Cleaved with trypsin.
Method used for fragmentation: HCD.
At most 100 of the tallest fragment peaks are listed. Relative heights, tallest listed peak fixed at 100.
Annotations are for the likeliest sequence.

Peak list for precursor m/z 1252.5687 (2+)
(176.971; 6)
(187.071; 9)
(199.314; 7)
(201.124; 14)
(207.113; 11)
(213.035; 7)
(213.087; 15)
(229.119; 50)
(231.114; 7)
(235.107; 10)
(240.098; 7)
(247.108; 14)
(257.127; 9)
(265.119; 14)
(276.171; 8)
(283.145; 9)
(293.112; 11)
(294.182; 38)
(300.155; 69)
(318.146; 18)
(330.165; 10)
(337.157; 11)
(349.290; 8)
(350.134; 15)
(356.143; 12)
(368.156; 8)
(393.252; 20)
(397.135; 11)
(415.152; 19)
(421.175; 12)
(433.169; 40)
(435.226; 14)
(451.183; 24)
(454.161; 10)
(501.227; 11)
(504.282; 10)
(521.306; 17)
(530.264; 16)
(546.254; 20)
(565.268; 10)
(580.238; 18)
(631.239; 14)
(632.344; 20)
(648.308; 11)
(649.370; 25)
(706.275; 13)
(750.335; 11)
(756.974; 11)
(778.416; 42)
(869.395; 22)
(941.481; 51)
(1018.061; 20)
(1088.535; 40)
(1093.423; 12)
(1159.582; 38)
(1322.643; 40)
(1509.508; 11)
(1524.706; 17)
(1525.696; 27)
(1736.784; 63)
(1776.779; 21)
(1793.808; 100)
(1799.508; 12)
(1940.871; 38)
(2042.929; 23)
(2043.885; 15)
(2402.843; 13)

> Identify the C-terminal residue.
Lysine, K.

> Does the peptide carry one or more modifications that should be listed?
No modifications to list.

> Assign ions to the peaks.
int. DA 187.071
a2 201.124
int. AY-28 207.113
int. PD 213.087
b2 229.119
int. AY 235.107
int. YT-18 247.108
int. QQ 257.127
int. YT 265.119
y2-18 276.171
int. YE 293.112
y2 294.182
b3 300.155
int. DAY 350.134
y3 393.252
int. YEQ 421.175
int. DAYT 451.183
y4-17 504.282
y4 521.306
b5-18 546.254
y5-17 632.344
y5 649.370
y6 778.416
y7 941.481
y8 1088.535
y9 1159.582
y10 1322.643
y12 1524.706
y14 1736.784
y15-17 1776.779
y15 1793.808
y16 1940.871

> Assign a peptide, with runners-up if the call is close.
IDAYTFGPDSDYAFYEQQVFK, probability 99%

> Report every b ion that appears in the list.
b2 and b3.